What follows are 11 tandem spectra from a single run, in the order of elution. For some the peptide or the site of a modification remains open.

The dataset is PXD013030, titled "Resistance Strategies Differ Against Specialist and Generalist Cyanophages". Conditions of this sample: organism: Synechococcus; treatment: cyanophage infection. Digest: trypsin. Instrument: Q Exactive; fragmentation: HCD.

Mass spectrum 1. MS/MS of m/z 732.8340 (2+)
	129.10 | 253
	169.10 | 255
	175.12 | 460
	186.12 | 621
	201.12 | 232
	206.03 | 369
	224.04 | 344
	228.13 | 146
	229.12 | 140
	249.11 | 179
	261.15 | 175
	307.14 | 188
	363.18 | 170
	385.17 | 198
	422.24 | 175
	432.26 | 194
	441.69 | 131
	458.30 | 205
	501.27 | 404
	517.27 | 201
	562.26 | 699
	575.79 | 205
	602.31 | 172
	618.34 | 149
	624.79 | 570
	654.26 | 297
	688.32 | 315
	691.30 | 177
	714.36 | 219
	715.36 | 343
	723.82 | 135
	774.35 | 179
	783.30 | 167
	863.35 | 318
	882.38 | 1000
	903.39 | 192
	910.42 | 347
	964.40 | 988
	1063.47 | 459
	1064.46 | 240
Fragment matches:
307.14	y(2) +C[+57.0215]K
562.26	y(5) +PGT
691.30	y(6) +E
863.35	y(8) +GD
964.40	y(9) +T
1063.47	y(10) +V
624.79	y(11)²⁺ +K[+57.0215]
501.27	b(4)
602.31	b(5) +T
774.35	b(7) +GD
903.39	b(8) +E
129.10	y(1)-H2O
385.17	b(3)-NH3
723.82	precursor-H2O²⁺
Matches:
1) SEK[+57.0215]VTGDEPGTC[+57.0215]K (leaning)
2) [+57.0215]-SEKVTGDEPGTC[+57.0215]K (doubtful)
Localization is not certain.

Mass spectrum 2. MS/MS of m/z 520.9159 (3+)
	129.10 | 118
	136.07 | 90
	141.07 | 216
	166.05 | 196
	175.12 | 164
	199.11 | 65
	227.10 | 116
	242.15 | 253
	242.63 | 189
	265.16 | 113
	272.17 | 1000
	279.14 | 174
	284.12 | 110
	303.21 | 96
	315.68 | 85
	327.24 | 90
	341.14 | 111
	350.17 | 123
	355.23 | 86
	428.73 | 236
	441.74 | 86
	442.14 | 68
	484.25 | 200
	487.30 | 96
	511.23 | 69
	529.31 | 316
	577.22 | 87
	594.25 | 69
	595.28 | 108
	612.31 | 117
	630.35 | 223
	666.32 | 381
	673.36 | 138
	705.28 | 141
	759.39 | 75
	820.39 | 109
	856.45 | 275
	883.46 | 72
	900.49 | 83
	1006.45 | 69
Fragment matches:
175.12	y(1) +R
272.17	y(2) +P
484.25	y(4) +PD
242.63	y(4)²⁺
612.31	y(6) +GA
595.28	b(5)
666.32	b(6) +A
820.39	b(8) +PG
1006.45	b(10) +EG
284.12	internal-DAP
341.14	internal-DAPG
Matches:
1) VVH[+57.0215]SDAPGEGAPDPR (tentative)
2) [+57.0215]-VVHSDAPGEGAPDPR (doubtful)
3) VVHSD[+57.0215]APGEGAPDPR (doubtful)
Localization is not certain.

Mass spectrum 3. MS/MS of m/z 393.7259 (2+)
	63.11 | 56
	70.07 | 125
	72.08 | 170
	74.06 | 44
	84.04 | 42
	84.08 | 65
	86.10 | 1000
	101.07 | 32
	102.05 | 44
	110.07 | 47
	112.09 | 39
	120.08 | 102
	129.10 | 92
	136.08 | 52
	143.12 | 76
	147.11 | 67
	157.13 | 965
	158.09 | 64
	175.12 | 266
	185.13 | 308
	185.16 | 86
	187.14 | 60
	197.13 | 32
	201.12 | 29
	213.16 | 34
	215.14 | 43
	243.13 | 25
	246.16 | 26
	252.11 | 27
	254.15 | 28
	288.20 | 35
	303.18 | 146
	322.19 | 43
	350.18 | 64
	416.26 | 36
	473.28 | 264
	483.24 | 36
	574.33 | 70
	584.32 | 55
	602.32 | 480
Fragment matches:
175.12	y(1) +R
288.20	y(2) +L
473.28	y(4) +QG
602.32	y(5) +E
185.13	b(2) +AL
158.09	y(1)-NH3
584.32	y(5)-H2O
157.13	a(2)
215.14	internal-LE-CO
243.13	internal-LE
84.04	imm(E-H2O)
86.10	imm(L/I)
101.07	imm(Q)
102.05	imm(E)
112.09	imm(R-NH3)
Matches:
1) ALEQGLR (tentative)

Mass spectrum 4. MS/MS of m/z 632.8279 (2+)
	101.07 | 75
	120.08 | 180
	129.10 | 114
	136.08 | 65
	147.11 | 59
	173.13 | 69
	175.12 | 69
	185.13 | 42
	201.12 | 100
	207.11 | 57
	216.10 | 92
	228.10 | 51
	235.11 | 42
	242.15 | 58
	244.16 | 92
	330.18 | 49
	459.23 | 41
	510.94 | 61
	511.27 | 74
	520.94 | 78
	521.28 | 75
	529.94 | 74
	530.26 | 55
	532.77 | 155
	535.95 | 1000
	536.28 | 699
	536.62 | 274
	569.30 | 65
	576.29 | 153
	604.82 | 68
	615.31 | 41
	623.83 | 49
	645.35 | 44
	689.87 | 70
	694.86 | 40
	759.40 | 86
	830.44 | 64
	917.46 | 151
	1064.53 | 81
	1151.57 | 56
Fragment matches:
147.11	y(1) +K
244.16	y(2) +P
645.35	y(6)
759.40	y(7) +N
830.44	y(8) +A
917.46	y(9) +S
459.23	y(9)²⁺
1064.53	y(10) +F
532.77	y(10)²⁺
1151.57	y(11) +S
576.29	y(11)²⁺
201.12	b(2) +IS
129.10	y(1)-H2O
330.18	b(3)-H2O
173.13	a(2)
623.83	precursor-H2O²⁺
120.08	imm(F)
Matches:
1) ISFSANN[+0.9840]ASKPK (fairly confident)
2) ISFSAN[+0.9840]NASKPK (doubtful)
Localization is not certain.
Chemical formula: C55H89N15O19

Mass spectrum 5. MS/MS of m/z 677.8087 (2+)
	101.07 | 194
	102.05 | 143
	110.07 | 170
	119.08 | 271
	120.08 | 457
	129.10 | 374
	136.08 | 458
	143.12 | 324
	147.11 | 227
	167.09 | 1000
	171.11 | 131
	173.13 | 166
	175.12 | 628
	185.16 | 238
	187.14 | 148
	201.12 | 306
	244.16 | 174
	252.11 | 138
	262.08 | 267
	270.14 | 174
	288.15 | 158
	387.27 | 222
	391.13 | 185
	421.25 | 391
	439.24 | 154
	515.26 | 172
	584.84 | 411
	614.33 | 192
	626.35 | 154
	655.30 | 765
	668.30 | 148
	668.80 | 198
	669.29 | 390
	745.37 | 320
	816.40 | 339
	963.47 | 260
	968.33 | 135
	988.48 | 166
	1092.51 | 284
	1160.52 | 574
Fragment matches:
175.12	y(1) +R
515.26	y(4) +NPE
614.33	y(5) +V
745.37	y(6) +M
816.40	y(7) +A
963.47	y(8) +F
1092.51	y(9) +E
262.08	b(2) +TC[+57.0215]
391.13	b(3) +E
102.05	imm(E)
120.08	imm(F)
Matches:
1) TC[+57.0215]EFAMVNPER via the M+1 peak (fairly confident)
Chemical formula: C56H88N16O19S2

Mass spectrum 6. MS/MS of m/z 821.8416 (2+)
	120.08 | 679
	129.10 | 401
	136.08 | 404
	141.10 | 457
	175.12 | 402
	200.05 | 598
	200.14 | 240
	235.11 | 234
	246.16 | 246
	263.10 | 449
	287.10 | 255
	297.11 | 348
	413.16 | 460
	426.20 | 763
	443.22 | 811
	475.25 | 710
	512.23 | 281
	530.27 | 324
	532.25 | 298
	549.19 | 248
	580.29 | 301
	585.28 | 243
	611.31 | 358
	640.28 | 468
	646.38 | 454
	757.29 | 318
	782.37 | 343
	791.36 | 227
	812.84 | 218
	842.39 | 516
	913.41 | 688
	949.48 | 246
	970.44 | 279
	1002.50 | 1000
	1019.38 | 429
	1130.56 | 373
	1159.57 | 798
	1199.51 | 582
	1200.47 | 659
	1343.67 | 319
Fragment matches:
297.11	y(2) +DY
1200.47	y(13)
443.22	b(4)
611.31	b(6) +PA
782.37	b(9) +GGG
913.41	b(10) +M
970.44	b(11) +G
1199.51	b(14) +GGD
426.20	b(4)-NH3
812.84	precursor-H2O²⁺
287.10	internal-GGGD
120.08	imm(F)
136.08	imm(Y)
Matches:
1) KD[+57.0215]AAPAGGGMGGGDFDY (doubtful)
2) [+57.0215]-KDAAPAGGGMGGGDFDY (doubtful)
3) K[+57.0215]DAAPAGGGMGGGDFDY (doubtful)
Localization is not certain.

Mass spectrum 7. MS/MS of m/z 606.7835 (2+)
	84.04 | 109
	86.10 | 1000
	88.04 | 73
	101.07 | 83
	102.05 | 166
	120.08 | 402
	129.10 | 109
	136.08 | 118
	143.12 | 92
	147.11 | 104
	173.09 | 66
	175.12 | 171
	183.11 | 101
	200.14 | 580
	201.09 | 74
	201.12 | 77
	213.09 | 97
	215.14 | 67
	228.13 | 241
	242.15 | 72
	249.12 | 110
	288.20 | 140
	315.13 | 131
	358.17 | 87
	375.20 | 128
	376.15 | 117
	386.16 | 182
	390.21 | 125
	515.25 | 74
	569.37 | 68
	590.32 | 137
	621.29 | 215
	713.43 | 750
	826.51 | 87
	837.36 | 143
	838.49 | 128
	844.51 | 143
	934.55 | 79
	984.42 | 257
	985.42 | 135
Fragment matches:
147.11	y(1) +K
621.29	y(5)
837.36	y(7) +SE
984.42	y(8) +F
228.13	b(2) +NL
375.20	b(3) +F
129.10	y(1)-H2O
358.17	b(3)-NH3
200.14	a(2)
84.04	imm(E-H2O)
86.10	imm(L/I)
88.04	imm(D)
102.05	imm(E)
120.08	imm(F)
Matches:
1) NLFSEPFDDK via the M+1 peak (tentative)

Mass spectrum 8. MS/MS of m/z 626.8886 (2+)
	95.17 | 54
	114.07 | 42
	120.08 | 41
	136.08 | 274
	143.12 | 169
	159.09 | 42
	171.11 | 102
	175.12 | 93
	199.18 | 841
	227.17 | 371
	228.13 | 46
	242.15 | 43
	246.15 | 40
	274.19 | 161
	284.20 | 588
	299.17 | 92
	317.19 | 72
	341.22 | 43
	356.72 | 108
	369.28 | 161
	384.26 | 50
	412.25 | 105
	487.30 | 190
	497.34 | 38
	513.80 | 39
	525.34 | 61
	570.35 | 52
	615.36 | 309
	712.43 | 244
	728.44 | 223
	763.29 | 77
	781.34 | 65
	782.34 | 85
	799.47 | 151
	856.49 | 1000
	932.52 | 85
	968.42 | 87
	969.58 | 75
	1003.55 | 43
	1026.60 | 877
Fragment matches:
175.12	y(1) +R
246.15	y(2) +A
317.19	y(3) +A
487.30	y(5) +GL
615.36	y(6) +Q
728.44	y(7) +I
799.47	y(8) +A
856.49	y(9) +G
969.58	y(10) +I
1026.60	y(11) +G
513.80	y(11)²⁺
570.35	y(12)²⁺ +I
227.17	b(2) +II
284.20	b(3) +G
525.34	b(6) +IGA
199.18	a(2)
497.34	a(6)
143.12	internal-IG-CO
171.11	internal-IG
228.13	internal-GIG
242.15	internal-IQ
299.17	internal-IQG
341.22	internal-IGIG
412.25	internal-IQGL
Matches:
1) IIGIGAIQGLAAR (confident)
Chemical formula: C56H101N17O15

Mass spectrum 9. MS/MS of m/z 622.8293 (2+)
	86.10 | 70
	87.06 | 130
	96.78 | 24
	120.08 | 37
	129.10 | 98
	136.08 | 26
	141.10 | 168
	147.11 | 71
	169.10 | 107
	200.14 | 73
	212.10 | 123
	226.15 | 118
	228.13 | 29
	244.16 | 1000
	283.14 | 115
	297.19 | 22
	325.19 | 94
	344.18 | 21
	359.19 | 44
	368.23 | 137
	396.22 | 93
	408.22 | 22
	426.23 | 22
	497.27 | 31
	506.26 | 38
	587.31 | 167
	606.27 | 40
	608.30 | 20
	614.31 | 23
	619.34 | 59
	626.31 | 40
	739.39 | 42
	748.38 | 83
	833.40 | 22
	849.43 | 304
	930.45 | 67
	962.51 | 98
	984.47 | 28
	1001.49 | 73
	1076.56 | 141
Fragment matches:
587.31	y(5)
244.16	a(3)
86.10	imm(L/I)
Matches:
1) LASRAASMSPPR via the M+1 peak (tentative)
2) KNGQLDEQVGR via the M+1 peak (doubtful)
Another sequence also explains some of the peaks.

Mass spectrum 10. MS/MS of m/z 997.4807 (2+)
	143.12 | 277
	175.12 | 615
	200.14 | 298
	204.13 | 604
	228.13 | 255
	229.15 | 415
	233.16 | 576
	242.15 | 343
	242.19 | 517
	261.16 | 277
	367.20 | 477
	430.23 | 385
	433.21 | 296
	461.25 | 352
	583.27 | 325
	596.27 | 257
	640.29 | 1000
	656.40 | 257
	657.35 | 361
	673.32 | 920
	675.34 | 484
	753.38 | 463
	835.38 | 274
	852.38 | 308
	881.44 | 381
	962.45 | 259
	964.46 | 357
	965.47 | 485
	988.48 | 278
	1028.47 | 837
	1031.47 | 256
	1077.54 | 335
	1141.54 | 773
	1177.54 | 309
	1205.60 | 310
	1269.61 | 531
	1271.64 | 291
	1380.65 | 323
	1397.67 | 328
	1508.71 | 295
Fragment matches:
204.13	y(2) +GK
367.20	y(3) +Y
583.27	y(5) +SE
640.29	y(6) +G
753.38	y(7) +L
881.44	y(8) +Q
1028.47	y(9) +M[+15.9949]
1141.54	y(10) +L
1269.61	y(11) +Q
1397.67	y(12) +Q
261.16	b(2) +LF
433.21	b(4) +GD
596.27	b(5) +Y
852.38	b(7) +QQ
965.47	b(8) +L
1205.60	y(11)-CH4SO
1380.65	y(12)-NH3
233.16	a(2)
242.15	internal-QL
Matches:
1) LFGDYQQLM[+15.9949]QLGSEYGK via the M+1 peak (fairly confident)
Chemical formula: C89H133N21O29S

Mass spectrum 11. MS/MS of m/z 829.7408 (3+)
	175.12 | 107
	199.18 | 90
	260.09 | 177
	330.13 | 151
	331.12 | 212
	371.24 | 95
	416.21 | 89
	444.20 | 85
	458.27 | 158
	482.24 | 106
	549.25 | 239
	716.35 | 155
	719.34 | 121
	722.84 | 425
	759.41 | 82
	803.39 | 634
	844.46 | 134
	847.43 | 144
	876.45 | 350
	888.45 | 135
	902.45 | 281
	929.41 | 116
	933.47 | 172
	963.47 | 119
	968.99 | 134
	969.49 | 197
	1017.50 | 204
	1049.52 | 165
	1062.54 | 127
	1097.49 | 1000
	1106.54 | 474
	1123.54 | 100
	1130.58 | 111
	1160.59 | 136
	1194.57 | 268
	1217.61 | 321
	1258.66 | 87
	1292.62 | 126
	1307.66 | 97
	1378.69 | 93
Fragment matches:
175.12	y(1) +R
371.24	y(3) +PV
458.27	y(4) +S
716.35	y(6) +EE
803.39	y(7) +S
902.45	y(8) +V
1049.52	y(9) +F
1106.54	y(10) +G
1292.62	y(11) +W
847.43	b(8)
1123.54	b(10) +FE
1194.57	b(11) +A
719.34	b(13)²⁺ +WG
Matches:
1) ITHPDPSVFEAWGFVSEESPVR via the M+1 peak (confident)
Chemical formula: C114H164N28O35